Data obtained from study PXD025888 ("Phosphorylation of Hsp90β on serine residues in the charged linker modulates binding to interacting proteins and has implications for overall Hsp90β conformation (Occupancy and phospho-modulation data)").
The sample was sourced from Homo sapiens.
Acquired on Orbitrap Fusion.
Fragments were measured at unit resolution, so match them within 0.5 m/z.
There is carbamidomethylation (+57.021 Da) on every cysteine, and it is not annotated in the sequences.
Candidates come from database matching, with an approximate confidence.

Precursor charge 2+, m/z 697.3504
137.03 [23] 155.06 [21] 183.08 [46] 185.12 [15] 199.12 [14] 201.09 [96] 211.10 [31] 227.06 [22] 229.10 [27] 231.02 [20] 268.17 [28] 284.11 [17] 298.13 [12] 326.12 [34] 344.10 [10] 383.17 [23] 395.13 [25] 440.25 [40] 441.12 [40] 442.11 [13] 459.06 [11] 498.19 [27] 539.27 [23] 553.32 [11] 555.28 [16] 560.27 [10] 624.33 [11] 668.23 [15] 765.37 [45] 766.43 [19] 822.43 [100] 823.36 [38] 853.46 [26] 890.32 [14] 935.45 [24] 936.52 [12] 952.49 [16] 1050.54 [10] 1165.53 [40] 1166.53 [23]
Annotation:
mz,ion
155.06,y1
268.17,y2
383.17,y3
440.25,y4
539.27,y5
668.23,y6
765.37,y7
822.43,y8
935.45,y9
1050.54,y10
1165.53,y11
229.10,b2
344.10,b3
459.06,b4
137.03,y1-H2O
211.10,b2-H2O
326.12,b3-H2O
441.12,b4-H2O
201.09,a2
442.11,b4-H2O isotope
766.43,y7 isotope
823.36,y8 isotope
936.52,y9 isotope
1166.53,y11 isotope
Proposed peptides:
1. EVDDLGPEVGDIK(+8.01) (99%)
PTMs: a heavy SILAC label on K13 | Formula: C53[13C]6H96N12[15N]2O24 | Monoisotopic mass: 1392.6864 Da | Error: -0.1 ppm | Intensity explained: 71% | Protein match: ATP-dependent RNA helicase DHX15 (DHX15, O43143) | Protein positions: 372-384 | Species: Homo sapiens | Observed mass: 1392.686 Da | Order not fixed by the main ion series: E1-V2